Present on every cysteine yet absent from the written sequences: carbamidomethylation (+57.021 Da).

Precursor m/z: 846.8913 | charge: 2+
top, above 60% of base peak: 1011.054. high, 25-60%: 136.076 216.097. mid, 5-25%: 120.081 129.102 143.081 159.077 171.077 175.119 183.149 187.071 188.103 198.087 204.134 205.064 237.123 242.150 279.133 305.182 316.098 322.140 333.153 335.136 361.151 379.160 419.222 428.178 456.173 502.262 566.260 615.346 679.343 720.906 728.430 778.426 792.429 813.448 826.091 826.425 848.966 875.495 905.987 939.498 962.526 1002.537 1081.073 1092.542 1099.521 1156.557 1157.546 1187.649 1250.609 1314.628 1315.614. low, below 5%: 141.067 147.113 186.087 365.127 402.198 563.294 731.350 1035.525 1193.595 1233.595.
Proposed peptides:
* NTYGTGCFLLM[+15.9949]NTGK: 0.99
PTMs: oxidation on M11; Elemental formula: C72H113N19O24S2; Calculated monoisotopic mass: 1691.7647 Da; Mass error: +2.0 ppm; Intensity explained: 48%; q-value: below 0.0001; Observed mass: 1691.768 Da; Order taken from the database: N1-T2, G4-T5
Fragment annotation: 147.113 = y1 | 204.134 = y2 | 305.182 = y3 | 419.222 = y4 | 566.260 = y5 | 679.343 = y6 | 792.429 = y7 | 939.498 = y8 | 1099.521 = y9 | 1156.557 = y10 | 1314.628 = y12 | 216.097 = b2 | 379.160 = b3 | 129.102 = y1-H2O | 402.198 = y4-NH3 | 502.262 = y5-CH4SO | 615.346 = y6-CH4SO | 728.430 = y7-CH4SO | 875.495 = y8-CH4SO | 1035.525 = y9-CH4SO | 1193.595 = y11-CH4SO | 198.087 = b2-H2O | 361.151 = b3-H2O | 188.103 = a2 | 322.140 = int TYG | 365.127 = int GCF | 120.081 = imm F | 136.076 = imm Y

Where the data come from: The peptides come from proteins digested with trypsin. MS instrument: Q Exactive | fragmentation: HCD.